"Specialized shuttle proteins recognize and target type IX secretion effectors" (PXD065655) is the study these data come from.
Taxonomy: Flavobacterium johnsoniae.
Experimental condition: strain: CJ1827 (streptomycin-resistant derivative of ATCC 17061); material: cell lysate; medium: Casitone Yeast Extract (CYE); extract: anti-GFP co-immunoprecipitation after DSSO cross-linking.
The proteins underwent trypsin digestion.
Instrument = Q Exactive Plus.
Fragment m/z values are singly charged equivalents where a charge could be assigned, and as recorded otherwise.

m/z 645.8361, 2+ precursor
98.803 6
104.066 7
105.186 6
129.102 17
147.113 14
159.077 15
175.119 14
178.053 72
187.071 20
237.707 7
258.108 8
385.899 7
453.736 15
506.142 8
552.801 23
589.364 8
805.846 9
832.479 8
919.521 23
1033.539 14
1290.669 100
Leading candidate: DAANSDKTVTIR (99%)
Mods: none | Molecular formula: C52H91N17O21 | Matched intensity: 54% | Bond coverage: 6 of 11 | Precursor neutral mass: 1289.658 Da | Residues whose order the peaks leave open: D1-A2, D6-K7, T8-I11
Peak labels: y1 175.119, y5 589.364, y7 832.479, y8 919.521, y10++ 552.801, b2 187.071, b3 258.108, a2 159.077, precursor 1290.669